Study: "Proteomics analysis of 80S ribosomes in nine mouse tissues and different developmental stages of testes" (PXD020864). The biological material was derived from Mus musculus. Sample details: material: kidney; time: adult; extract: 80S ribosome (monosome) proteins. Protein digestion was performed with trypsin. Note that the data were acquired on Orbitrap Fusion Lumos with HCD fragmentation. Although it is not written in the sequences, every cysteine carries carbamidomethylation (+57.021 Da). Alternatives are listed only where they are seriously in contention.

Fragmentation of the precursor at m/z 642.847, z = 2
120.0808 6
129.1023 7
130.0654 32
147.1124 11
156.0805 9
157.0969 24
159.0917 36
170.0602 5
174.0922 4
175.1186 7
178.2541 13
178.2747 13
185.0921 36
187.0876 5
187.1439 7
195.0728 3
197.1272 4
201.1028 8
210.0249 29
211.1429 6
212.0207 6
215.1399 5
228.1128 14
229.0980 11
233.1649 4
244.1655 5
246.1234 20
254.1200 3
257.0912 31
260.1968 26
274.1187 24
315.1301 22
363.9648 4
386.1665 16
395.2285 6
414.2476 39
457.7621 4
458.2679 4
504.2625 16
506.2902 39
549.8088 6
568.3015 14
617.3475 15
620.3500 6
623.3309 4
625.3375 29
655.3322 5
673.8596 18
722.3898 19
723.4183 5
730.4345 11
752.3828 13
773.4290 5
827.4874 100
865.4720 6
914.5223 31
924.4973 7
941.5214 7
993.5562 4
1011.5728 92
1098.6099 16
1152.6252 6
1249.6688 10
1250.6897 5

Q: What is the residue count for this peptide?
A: Residue count: 11.

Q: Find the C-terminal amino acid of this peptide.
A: Lysine, symbol K.

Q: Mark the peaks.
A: 129.1023 [y1-H2O], 147.1124 [y1], 157.0969 [int. SP-CO], 159.0917 [immonium W], 185.0921 [int. SP], 211.1429 [int. PL], 246.1234 [a2], 260.1968 [y2], 274.1187 [b2], 395.2285 [int. PSPL], 414.2476 [y7^2+], 457.7621 [y8^2+], 458.2679 [y8^2+ isotope], 504.2625 [y4], 506.2902 [y9^2+], 549.8088 [y10^2+], 568.3015 [int. PLIED], 617.3475 [y5], 730.4345 [y6], 827.4874 [y7], 914.5223 [y8], 993.5562 [y9-H2O], 1011.5728 [y9], 1098.6099 [y10]

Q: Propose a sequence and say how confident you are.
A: WSPSPLIEDLK (firm, 99%)

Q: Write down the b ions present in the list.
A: b2.